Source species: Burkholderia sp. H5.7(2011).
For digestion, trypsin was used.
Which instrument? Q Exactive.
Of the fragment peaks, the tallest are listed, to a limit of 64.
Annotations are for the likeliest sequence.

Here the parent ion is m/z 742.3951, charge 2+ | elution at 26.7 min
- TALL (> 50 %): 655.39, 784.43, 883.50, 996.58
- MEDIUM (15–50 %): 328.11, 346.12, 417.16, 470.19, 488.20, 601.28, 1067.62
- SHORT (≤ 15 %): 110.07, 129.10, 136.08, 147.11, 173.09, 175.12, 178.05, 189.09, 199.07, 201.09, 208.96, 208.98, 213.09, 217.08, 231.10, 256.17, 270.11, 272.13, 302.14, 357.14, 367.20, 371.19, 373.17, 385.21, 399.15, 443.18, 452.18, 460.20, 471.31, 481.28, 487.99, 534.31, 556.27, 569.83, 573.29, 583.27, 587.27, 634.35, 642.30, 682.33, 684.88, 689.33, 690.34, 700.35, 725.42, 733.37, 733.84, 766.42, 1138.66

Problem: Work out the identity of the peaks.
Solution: 175.12 -> y1 +R | 471.31 -> y4 +PAK | 655.39 -> y6 +PS | 784.43 -> y7 +E | 883.50 -> y8 +V | 996.58 -> y9 +L | 1067.62 -> y10 +A | 534.31 -> y10^2+ | 1138.66 -> y11 +A | 569.83 -> y11^2+ | 634.35 -> y12^2+ +E | 684.88 -> y13^2+ +T | 217.08 -> b2 +DT | 346.12 -> b3 +E | 417.16 -> b4 +A | 488.20 -> b5 +A | 601.28 -> b6 +L | 700.35 -> b7 +V | 766.42 -> y7-18 | 199.07 -> b2-18 | 328.11 -> b3-18 | 399.15 -> b4-18 | 470.19 -> b5-18 | 583.27 -> b6-18 | 682.33 -> b7-18 | 189.09 -> a2 | 460.20 -> a5 | 573.29 -> a6 | 173.09 -> int EA-28 | 201.09 -> int EA | 213.09 -> int TE-18 | 231.10 -> int TE | 256.17 -> int AAL | 272.13 -> int EAA | 302.14 -> int TEA | 373.17 -> int TEAA | 385.21 -> int EAAL | 481.28 -> int PSPAK

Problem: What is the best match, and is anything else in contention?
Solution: DTEAALVEPSPAKR [99%]